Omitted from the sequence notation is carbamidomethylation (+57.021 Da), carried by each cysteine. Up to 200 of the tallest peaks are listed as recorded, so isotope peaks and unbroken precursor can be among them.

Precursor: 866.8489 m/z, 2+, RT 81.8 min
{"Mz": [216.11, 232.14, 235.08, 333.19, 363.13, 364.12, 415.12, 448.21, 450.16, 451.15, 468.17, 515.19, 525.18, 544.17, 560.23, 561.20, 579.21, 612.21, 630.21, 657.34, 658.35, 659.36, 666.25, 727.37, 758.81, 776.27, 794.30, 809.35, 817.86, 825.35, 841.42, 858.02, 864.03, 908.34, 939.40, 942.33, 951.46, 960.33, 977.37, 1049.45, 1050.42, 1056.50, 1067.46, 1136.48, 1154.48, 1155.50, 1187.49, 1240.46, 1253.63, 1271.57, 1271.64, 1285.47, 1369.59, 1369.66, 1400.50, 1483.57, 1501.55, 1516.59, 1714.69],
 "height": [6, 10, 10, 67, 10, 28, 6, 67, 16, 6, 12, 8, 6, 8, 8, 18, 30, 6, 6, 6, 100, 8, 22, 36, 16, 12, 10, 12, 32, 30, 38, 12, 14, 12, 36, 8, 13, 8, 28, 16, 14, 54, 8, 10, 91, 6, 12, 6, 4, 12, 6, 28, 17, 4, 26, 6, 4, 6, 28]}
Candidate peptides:
1. SEM(+15.99)SQSQNS(+79.97)PIDTGR: 0.99
Modifications: oxidation on M3 and phosphorylation on S9 | Theoretical neutral mass: 1731.6771 Da | Intensity explained: 83% | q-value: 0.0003 | Precursor neutral mass: 1731.683 Da | Order not fixed by the main ion series: S1-E2, P10-I11, G14-R15
Annotated peaks: 232.14 [y2]; 333.19 [y3]; 448.21 [y4]; 658.35 [y6]; 825.35 [y7]; 939.40 [y8]; 1067.46 [y9]; 1154.48 [y10]; 1369.59 [y12]; 1516.59 [y13]; 758.81 [y13 2+]; 364.12 [b3]; 451.15 [b4]; 579.21 [b5]; 666.25 [b6]; 794.30 [b7]; 908.34 [b8]; 1285.47 [b11]; 1400.50 [b12]; 1501.55 [b13]; 727.37 [y7-H3PO4]; 841.42 [y8-H3PO4]; 1049.45 [y9-H2O]; 1050.42 [y9-NH3]; 1056.50 [y10-H3PO4]; 1136.48 [y10-H2O]; 1271.57 [y12-H3PO4]; 561.20 [b5-H2O]; 776.27 [b7-H2O]; 977.37 [b9-H3PO4]; 1187.49 [b11-H3PO4]; 817.86 [precursor-H3PO4 2+]; 235.08 [int M(+15.99)S]; 363.13 [int M(+15.99)SQ]; 450.16 [int M(+15.99)SQS]; 659.36 [y6 13C]

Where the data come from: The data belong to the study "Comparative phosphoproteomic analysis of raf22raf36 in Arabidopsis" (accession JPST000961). The sample was prepared from Arabidopsis thaliana. The digestion used trypsin. The instrument was TripleTOF 5600.